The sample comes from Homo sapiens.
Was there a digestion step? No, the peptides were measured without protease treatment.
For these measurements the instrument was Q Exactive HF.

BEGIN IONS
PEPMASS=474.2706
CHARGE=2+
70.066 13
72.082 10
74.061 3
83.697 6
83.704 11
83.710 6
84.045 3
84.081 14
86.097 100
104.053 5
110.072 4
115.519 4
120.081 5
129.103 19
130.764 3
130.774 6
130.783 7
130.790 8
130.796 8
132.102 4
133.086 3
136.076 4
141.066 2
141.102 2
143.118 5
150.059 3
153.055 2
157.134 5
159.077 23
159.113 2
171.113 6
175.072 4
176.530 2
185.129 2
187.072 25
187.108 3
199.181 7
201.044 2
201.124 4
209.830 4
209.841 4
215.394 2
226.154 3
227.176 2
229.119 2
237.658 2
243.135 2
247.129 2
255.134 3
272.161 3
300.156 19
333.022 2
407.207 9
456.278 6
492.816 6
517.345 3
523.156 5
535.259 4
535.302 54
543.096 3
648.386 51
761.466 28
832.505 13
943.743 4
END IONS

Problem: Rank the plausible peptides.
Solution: DALLKRTM
Confidence: very strong
Other possibilities: n/a

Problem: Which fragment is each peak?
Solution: 150.059 = y1; 407.207 = y3; 535.302 = y4; 648.386 = y5; 761.466 = y6; 832.505 = y7; 187.072 = b2; 300.156 = b3; 159.077 = a2; 272.161 = a3; 157.134 = AL-CO internal; 185.129 = AL internal; 199.181 = LL-CO internal; 227.176 = LL internal; 74.061 = T immonium; 84.081 = K-NH3 immonium; 86.097 = L/I immonium; 104.053 = M immonium

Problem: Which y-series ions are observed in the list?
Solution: y1, y3, y4, y5, y6 and y7.

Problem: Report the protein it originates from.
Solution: Cell division cycle-associated 7-like protein (CDCA7L, Q96GN5), residues 212 to 219.

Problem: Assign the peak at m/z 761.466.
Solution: m/z 761.466, ion y6, the last 6 residues (LLKRTM), charge 1+.

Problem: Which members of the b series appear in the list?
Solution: b2 and b3.